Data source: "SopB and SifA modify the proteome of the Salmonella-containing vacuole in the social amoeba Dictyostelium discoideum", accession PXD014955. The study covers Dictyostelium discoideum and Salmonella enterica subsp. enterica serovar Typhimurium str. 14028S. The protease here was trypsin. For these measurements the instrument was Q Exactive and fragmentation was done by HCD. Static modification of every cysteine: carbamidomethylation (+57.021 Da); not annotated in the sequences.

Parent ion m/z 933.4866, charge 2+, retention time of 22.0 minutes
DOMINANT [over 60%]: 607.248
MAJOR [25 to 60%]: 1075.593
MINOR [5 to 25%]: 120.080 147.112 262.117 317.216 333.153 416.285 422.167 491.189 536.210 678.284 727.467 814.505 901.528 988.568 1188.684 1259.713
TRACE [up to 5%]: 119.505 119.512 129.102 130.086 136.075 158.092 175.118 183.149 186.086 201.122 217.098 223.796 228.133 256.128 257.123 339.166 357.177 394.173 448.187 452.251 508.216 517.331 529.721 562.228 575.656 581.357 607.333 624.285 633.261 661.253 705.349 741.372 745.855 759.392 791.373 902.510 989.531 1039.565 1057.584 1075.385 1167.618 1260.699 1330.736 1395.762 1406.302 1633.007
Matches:
* [-17.0265]-QYFNAAISSSSPLTVGLK (99%)
Modifications: cyclisation to pyroglutamate on the N-terminus | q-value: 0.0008 | Order not shown by the fragments: Q1-F3, P12-L13, G16-L17
Assigned peaks: 120.080 (F immonium), 129.102 (y1-H2O), 130.086 (y1-NH3), 136.075 (Y immonium), 147.112 (y1), 158.092 (NA-CO internal), 186.086 (NA internal), 201.122 (IS internal), 257.123 (NAA internal), 262.117 (FN internal), 317.216 (y3), 333.153 (FNA internal), 394.173 (a3), 416.285 (y4), 422.167 (b3), 508.216 (a4), 517.331 (y5), 536.210 (b4), 607.248 (b5), 661.253 (b6-NH3), 678.284 (b6), 727.467 (y7), 791.373 (b7), 814.505 (y8), 901.528 (y9), 988.568 (y10), 1057.584 (y11-H2O), 1075.593 (y11), 1188.684 (y12), 1259.713 (y13)